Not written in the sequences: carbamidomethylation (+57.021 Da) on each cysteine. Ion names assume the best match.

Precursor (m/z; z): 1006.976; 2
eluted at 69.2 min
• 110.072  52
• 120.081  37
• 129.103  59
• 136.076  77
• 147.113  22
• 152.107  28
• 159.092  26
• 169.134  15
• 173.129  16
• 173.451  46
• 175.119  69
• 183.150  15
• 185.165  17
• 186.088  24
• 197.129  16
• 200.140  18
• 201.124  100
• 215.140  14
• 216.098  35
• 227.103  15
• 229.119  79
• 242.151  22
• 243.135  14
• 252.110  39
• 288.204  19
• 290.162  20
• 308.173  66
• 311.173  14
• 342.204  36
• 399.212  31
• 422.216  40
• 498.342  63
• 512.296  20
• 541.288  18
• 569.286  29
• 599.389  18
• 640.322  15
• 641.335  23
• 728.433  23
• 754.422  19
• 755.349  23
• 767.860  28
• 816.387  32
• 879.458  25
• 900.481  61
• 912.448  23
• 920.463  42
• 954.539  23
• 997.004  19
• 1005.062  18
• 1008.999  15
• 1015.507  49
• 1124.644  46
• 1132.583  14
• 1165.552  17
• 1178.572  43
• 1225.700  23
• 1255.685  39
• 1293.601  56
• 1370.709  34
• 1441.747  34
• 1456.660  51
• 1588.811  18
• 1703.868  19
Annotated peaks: imm. Y at 136.076, y1 at 175.119, a2 at 201.124, b2 at 229.119, y2 at 288.204, b3 at 342.204, y4 at 498.342, y5 at 599.389, y6 at 728.433, y8 at 900.481, y9 at 1015.507, y10 at 1178.572, y11 at 1293.601, y12 at 1456.660
Shortlist:
1. DLLSQYDYDGDETPIIR (confidence 99%)
Calculated monoisotopic mass: 2011.9375 Da
Share of listed intensity explained: 36%
Cleavages seen: 12 of 16
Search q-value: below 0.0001
Observed mass: 2011.937 Da
Order not fixed by the main ion series: D1-L2, S4-Q5, G10-D11, P14-I15
Probable co-eluting peptide: AVHNFADMGLSILEISHR, charge 2, m/z 1005.51; its peaks: b3 at 308.173, y3 at 399.212, b4 at 422.216, y4 at 512.296, b5 at 569.286, b6 at 640.322, y5 at 641.335, y6 at 754.422, b7 at 755.349, y8 at 954.539, y10 at 1124.644, y11 at 1255.685, y12 at 1370.709, y13 at 1441.747, y14 at 1588.811

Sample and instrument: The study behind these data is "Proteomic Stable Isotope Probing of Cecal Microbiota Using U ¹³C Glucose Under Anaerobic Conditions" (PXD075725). Sample details: organism: mouse cecal microbiota; treatment: 100% U-13C glucose labelling; medium: deoxygenated M9 medium with 0.3 g/L sodium thioglycolate; setting: anaerobic incubation. Cleaved with trypsin. The fragmentation method was HCD, and the measurements were made on Orbitrap Fusion Lumos.